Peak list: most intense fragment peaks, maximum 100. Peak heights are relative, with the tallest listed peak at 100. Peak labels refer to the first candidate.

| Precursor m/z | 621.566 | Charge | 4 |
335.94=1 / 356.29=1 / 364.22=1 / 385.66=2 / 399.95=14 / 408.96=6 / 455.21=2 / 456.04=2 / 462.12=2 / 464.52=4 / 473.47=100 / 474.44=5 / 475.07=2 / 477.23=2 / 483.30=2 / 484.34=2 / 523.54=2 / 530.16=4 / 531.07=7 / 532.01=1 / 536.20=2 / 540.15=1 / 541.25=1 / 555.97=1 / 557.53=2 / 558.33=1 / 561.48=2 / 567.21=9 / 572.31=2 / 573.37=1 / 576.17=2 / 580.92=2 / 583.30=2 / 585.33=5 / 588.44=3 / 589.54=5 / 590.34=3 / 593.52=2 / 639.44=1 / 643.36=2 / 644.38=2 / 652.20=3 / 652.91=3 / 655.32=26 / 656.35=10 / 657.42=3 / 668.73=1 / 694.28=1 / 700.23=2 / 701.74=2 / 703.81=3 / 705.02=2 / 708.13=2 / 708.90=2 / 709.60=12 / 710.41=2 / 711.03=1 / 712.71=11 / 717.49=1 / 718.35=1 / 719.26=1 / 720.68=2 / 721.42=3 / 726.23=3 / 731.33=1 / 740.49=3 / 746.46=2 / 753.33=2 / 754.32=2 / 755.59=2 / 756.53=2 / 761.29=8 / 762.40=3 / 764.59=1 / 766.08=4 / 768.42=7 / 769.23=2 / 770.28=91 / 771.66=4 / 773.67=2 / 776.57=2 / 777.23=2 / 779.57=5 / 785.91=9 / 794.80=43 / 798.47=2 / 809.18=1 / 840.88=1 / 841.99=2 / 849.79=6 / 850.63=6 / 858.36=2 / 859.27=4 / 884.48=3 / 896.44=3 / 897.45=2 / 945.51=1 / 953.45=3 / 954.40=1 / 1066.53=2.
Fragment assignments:
588.44,y10^2
709.60,y12^2 +NK
766.08,y13^2 +L
794.80,y14^2 +G
483.30,b3 +RYY
655.32,b5 +GD
768.42,b6 +L
896.44,b7 +Q
953.45,b8 +G
1066.53,b9 +L
712.71,b12^2 +NKD
770.28,b13^2 +D
572.31,y5-18
473.47,y12^3 or y8^2
656.35,b5 13C
769.23,b6 13C
897.45,b7 13C
954.40,b8 13C
Peptide candidates:
- RYYGDLQGLNKDDARKKWGAE: secure
Elemental formula: C109H167N33O34; Intensity explained: 59%; Bond coverage: 9 of 20; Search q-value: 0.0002; Protein match: Phosphoglycerate mutase (gpm1, P36623); Species: Schizosaccharomyces pombe; Observed mass: 2482.235 Da

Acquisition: The biological source of the sample is Schizosaccharomyces pombe OY26. Experimental condition: strain: oy26; material: whole cell lysate; extract: in-gel digest with GluC. Enzyme: Glu-C. Fragmentation was carried out by CID, with LTQ Orbitrap Elite as the instrument. Low-resolution MS/MS; allow 0.5 m/z on fragment masses.